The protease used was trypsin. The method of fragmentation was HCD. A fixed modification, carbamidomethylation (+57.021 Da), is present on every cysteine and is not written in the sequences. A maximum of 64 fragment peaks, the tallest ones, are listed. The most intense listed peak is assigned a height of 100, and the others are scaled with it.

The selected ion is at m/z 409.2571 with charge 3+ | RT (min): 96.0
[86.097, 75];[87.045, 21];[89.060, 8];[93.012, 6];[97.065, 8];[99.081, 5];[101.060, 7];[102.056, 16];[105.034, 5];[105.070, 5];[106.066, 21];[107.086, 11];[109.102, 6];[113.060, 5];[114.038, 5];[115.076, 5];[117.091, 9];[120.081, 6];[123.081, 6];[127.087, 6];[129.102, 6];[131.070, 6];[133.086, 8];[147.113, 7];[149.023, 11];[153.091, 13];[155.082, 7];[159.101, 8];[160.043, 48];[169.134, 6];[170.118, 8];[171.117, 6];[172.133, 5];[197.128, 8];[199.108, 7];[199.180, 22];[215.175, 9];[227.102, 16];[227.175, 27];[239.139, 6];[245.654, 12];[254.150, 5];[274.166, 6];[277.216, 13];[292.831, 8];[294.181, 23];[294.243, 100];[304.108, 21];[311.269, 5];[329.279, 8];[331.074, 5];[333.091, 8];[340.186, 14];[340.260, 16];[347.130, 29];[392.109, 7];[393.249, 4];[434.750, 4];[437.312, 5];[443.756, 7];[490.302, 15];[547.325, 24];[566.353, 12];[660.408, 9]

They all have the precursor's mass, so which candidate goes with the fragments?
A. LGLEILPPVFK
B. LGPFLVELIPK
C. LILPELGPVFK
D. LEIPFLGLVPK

C
Matches (b and y ions) = 6 for A, 1 for B, 14 for C and 1 for D.

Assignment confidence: 0.99
Ion assignments: 147.113 -> y1, 294.181 -> y2, 393.249 -> y3, 197.128 -> y3²⁺, 490.302 -> y4, 245.654 -> y4²⁺, 547.325 -> y5, 274.166 -> y5²⁺, 660.408 -> y6, 443.756 -> y8²⁺, 227.175 -> b2, 340.260 -> b3, 437.312 -> b4, 566.353 -> b5, 129.102 -> y1-H2O, 434.750 -> y8-H2O²⁺, 199.180 -> a2, 254.150 -> int. GPV, 340.186 -> int. LPE, 86.097 -> immonium L/I, 102.056 -> immonium E, 120.081 -> immonium F